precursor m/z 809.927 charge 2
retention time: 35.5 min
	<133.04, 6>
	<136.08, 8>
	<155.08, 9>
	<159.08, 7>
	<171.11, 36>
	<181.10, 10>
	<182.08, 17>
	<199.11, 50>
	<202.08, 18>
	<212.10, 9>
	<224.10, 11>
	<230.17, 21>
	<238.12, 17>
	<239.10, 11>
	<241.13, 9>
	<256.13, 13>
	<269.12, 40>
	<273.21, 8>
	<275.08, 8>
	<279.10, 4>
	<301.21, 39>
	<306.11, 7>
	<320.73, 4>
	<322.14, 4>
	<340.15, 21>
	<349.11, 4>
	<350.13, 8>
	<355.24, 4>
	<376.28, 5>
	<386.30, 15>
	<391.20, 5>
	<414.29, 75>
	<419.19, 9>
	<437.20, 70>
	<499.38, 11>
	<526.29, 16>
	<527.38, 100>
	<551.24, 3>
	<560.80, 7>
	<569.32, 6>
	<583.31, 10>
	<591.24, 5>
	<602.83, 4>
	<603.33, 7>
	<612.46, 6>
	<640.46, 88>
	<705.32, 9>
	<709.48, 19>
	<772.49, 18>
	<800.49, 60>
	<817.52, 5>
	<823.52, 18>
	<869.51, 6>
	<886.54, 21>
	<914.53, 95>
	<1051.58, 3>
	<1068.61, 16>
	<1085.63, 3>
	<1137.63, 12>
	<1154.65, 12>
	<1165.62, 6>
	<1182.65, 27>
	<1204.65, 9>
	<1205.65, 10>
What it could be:
- (tmt)-AIIIC(cam)NPGNPTGY	very strong
Modifications: a TMT 6/10/11-plex tag on the N-terminus and carbamidomethylation on C5; Share of listed intensity explained: 82%; Bond coverage: 11 of 12; Stretches of unproven order: P7-G8
Ions assigned:
	<133.04, 6> "C(cam) immonium"
	<136.08, 8> "Y immonium"
	<155.08, 9> "int PG"
	<159.08, 7> "int TG"
	<171.11, 36> "int PT-28"
	<181.10, 10> "int PT-18"
	<182.08, 17> "y(1)"
	<199.11, 50> "int PT"
	<202.08, 18> "?"
	<212.10, 9> "int NP"
	<224.10, 11> "?"
	<230.17, 21> "cleaved tag"
	<238.12, 17> "int PTG-18"
	<239.10, 11> "y(2)"
	<241.13, 9> "?"
	<256.13, 13> "int PTG"
	<269.12, 40> "int NPG"
	<273.21, 8> "a(1)"
	<275.08, 8> "int C(cam)N"
	<279.10, 4> "?"
	<301.21, 39> "b(1)"
	<306.11, 7> "?"
	<320.73, 4> "?"
	<322.14, 4> "y(3)-18"
	<340.15, 21> "y(3)"
	<349.11, 4> "?"
	<350.13, 8> "?"
	<355.24, 4> "?"
	<376.28, 5> "?"
	<386.30, 15> "a(2)"
	<391.20, 5> "?"
	<414.29, 75> "b(2)"
	<419.19, 9> "y(4)-18"
	<437.20, 70> "y(4)"
	<499.38, 11> "a(3)"
	<526.29, 16> "?"
	<527.38, 100> "b(3)"
	<551.24, 3> "y(5)"
	<560.80, 7> "?"
	<569.32, 6> "?"
	<583.31, 10> "?"
	<591.24, 5> "y(6)-17"
	<602.83, 4> "?"
	<603.33, 7> "?"
	<612.46, 6> "a(4)"
	<640.46, 88> "b(4)"
	<705.32, 9> "y(7)"
	<709.48, 19> "?"
	<772.49, 18> "a(5)"
	<800.49, 60> "b(5)"
	<817.52, 5> "?"
	<823.52, 18> "?"
	<869.51, 6> "?"
	<886.54, 21> "a(6)"
	<914.53, 95> "b(6)"
	<1051.58, 3> "b(8)-17"
	<1068.61, 16> "b(8)"
	<1085.63, 3> "?"
	<1137.63, 12> "?"
	<1154.65, 12> "a(9)"
	<1165.62, 6> "b(9)-17"
	<1182.65, 27> "b(9)"
	<1204.65, 9> "?"
	<1205.65, 10> "?"

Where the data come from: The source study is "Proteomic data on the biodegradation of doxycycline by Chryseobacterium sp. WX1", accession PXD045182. Sample organism: Chryseobacterium sp. P567. Conditions of this sample: strain: WX1; material: cells; time: 24 h; medium: doxycycline degradation medium. Digestion enzyme: trypsin. Note that the data were acquired on Orbitrap Exploris 480 with HCD fragmentation.